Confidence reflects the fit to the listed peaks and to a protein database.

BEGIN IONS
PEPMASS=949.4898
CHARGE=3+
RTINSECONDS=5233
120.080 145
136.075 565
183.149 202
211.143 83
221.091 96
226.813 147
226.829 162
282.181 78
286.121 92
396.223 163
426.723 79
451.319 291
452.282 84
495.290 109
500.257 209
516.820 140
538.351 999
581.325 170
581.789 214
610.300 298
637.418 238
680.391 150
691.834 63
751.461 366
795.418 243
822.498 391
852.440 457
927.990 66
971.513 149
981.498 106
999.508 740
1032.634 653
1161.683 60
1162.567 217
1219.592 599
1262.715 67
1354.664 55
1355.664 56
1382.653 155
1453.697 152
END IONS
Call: [TMTpro]-FEVDGFYGYAMTEPIANVSK[TMTpro] [confident, 99%]
Mods: a TMTpro tag on the N-terminus and a TMTpro tag on K20; Theoretical neutral mass: 2845.4494 Da; Error: -0.6 ppm; Share of listed intensity explained: 86%; Backbone bonds with an ion: 18 of 19; Species: Bdellovibrio bacteriovorus; Observed mass: 2845.448 Da; Order not shown by the fragments: P14-I15
Peak identities: 120.080 -> immonium F; 136.075 -> immonium Y; 183.149 -> internal PI-CO; 211.143 -> internal PI; 221.091 -> internal YG; 282.181 -> internal PIA; 396.223 -> internal PIAN; 451.319 -> y1; 452.282 -> b1; 495.290 -> internal PIANV; 516.820 -> y7²⁺; 538.351 -> y2; 581.325 -> b2; 637.418 -> y3; 680.391 -> b3; 751.461 -> y4; 795.418 -> b4; 822.498 -> y5; 852.440 -> b5; 971.513 -> a6; 981.498 -> b6-H2O; 999.508 -> b6; 1032.634 -> y7; 1161.683 -> y8; 1162.567 -> b7; 1219.592 -> b8; 1262.715 -> y9; 1354.664 -> a9; 1355.664 -> a9 iso1; 1382.653 -> b9; 1453.697 -> b10

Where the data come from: Sample origin: Bdellovibrio bacteriovorus HD100. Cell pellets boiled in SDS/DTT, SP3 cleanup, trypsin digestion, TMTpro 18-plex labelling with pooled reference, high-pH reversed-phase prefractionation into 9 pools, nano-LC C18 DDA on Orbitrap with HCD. Sample details: strain: HD100 and K-12 MG1655; material: cell pellet; genotype: wild type; medium: Ca/HEPES buffer. Protein digestion was performed with trypsin. Recorded on Orbitrap Fusion Lumos.